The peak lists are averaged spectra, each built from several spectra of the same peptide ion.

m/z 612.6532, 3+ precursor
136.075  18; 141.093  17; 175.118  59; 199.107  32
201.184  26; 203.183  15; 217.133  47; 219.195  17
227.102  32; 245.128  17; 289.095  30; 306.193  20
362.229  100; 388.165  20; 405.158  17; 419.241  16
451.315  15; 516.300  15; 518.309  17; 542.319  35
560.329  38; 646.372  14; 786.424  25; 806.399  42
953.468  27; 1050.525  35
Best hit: [iTRAQ8plex]-GPTPEPFC[Carbamidomethyl]QVMLR (99%)
Modifications: an iTRAQ 8-plex tag on the N-terminus and carbamidomethylation on C8
Molecular formula: C74[13C]7H130N21[15N]O22S2
Calculated mass: 1834.9377 Da
Matched intensity: 81%
Residues whose order the peaks leave open: P2-T3, P4-E5, M11-L12
Assigned peaks: {"175.12": "y1", "199.11": "int PT", "217.13": "int PF-CO", "227.10": "int PE", "245.13": "int PF", "289.10": "int C[Carbamidomethyl]Q", "362.23": "b1", "388.17": "int C[Carbamidomethyl]QV", "405.16": "int PFC[Carbamidomethyl]", "419.24": "y3", "518.31": "y4", "542.32": "b3-H2O", "560.33": "b3", "646.37": "y5", "786.42": "b5", "806.40": "y6", "953.47": "y7", "1050.53": "y8"}

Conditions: Sample origin: Arabidopsis thaliana. The fragments were produced by HCD.